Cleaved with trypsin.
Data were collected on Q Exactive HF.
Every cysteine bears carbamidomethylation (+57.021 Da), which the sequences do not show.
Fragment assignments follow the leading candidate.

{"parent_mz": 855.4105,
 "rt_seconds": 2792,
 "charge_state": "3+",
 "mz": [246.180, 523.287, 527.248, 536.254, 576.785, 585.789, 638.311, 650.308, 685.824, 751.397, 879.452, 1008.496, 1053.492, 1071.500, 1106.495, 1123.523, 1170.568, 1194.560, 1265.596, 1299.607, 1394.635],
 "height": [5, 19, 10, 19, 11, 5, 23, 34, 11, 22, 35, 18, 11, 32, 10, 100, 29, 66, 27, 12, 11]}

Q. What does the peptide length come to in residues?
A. The peptide is 23 residues long.

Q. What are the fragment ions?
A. y2 246.18 | y4 523.29 | y5 638.31 | y6 751.40 | y7 879.45 | y8 1008.50 | y9 1123.52 | y10 1194.56 | y11 1265.60 | y12 1394.64 | b10 1071.50 | b10^2 536.25 | b11 1170.57 | b11^2 585.79 | b12 1299.61 | b12^2 650.31 | b13^2 685.82 | y9-NH3 1106.50 | b10-H2O 1053.49 | b10-H2O^2 527.25 | b11-H2O^2 576.79

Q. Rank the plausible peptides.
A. GM(ox)WGPRPTATVEAAN(deam)EQLDNYVK [strong, 95%]